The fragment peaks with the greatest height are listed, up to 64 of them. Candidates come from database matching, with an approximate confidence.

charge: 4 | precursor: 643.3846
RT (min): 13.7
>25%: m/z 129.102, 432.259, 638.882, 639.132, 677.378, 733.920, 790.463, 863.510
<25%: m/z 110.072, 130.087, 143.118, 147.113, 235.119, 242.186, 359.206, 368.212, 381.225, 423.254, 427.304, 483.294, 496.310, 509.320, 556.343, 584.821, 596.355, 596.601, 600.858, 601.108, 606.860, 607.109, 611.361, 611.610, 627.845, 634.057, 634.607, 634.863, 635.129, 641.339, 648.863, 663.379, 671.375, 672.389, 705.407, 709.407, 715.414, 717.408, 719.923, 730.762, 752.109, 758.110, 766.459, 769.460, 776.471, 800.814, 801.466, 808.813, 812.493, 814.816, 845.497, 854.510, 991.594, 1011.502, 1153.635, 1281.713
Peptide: GLKKEDIERGQVIIKPGTVKPHK
Confidence in the match: secure
Other possibilities: none
Modifications: none | Elemental formula: C115H200N34O32 | Calculated monoisotopic mass: 2569.5068 Da | Precursor error: +1.0 ppm | Share of listed intensity explained: 79% | Bond coverage: 15 of 22 | Observed mass: 2569.509 Da | Order not fixed by the main ion series: G1-L2, E8-Q11, G17-V19, P21-H22
Ions assigned: imm(H) (110.072), y(1)-18 (129.102), y(1)-17 (130.087), a(2) (143.118), y(1) (147.113), internal PH (235.119), internal LK (242.186), y(3) (381.225), y(8)-18(2+) (423.254), b(4) (427.304), y(8)(2+) (432.259), internal PGTVK (483.294), y(9)(2+) (496.310), y(4) (509.320), b(5) (556.343), y(16)(3+) (596.355), y(21)(4+) (600.858), y(21)(4+) isotope (601.108), b(11)(2+) (627.845), y(17)(3+) (634.057), precursor-18(4+) (638.882), precursor-17(4+) (639.132), b(6) (671.375), b(12)(2+) (677.378), y(19)(3+) (715.414), b(13)(2+) (733.920), y(20)(3+) (758.110), y(7) (766.459), b(14)(2+) (790.463), y(21)(3+) (800.814), b(22)(3+) (808.813), y(8)-18 (845.497), b(15)(2+) (854.510), y(8) (863.510), y(9) (991.594)

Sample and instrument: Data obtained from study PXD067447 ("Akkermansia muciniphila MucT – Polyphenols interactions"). Derived from Akkermansia muciniphila ATCC BAA-835. Sample conditions: strain: MucT (ATCC BAA-835); material: cells; medium: basal medium; treatment: vehicle control; time: 12 h. Enzyme: trypsin. For these measurements the instrument was Orbitrap Exploris 480 and fragmentation was done by HCD.